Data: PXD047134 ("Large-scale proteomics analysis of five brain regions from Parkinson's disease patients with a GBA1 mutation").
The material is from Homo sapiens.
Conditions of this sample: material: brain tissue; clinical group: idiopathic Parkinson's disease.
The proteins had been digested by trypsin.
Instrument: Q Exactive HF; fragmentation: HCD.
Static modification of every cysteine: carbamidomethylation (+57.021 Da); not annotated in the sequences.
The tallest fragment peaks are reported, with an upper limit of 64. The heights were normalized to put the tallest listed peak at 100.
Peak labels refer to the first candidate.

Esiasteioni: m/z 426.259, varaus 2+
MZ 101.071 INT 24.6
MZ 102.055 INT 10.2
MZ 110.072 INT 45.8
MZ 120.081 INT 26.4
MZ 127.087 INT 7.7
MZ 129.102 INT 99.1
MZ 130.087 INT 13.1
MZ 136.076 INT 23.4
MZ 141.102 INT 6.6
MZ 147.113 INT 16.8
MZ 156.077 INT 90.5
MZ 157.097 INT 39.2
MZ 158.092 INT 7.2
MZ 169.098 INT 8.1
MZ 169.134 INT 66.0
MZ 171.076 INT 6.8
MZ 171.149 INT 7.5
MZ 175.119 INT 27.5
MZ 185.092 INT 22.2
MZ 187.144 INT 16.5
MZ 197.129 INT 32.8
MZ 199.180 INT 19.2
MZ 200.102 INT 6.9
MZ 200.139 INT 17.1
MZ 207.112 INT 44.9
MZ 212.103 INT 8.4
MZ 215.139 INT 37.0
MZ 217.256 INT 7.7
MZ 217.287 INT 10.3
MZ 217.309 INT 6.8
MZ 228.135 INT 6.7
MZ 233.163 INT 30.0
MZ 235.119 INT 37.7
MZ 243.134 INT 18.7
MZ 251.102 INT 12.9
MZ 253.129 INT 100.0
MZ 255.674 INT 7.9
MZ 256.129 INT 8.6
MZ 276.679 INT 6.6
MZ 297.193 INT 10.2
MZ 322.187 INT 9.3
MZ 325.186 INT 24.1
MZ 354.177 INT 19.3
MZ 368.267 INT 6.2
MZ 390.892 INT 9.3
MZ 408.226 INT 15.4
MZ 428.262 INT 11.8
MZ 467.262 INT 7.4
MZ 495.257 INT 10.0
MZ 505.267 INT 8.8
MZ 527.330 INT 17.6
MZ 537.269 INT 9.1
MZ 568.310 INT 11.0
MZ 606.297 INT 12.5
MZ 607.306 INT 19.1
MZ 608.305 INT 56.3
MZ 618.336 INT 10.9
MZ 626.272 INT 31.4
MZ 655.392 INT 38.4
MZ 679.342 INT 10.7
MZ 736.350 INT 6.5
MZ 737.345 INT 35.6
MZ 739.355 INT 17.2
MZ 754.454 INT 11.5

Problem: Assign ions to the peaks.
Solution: 101.071: Imm-Q, 158.092: y1-NH3, 169.134: a2, 175.119: y1, 197.129: b2, 297.193: a3, 325.186: b3, 428.262: y4, 527.330: y5, 655.392: y6, 754.454: y7

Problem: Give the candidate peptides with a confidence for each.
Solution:
  PVQVVGPR (confidence 0.99)

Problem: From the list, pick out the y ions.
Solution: y1, y4, y5, y6 and y7.

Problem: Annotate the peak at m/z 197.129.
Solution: Ion b2 is the peak at m/z 197.129: the first 2 residues (PV), charge 1+.

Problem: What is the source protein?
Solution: Cytosolic acyl coenzyme A thioester hydrolase (ACOT7, O00154), residues 38 to 45.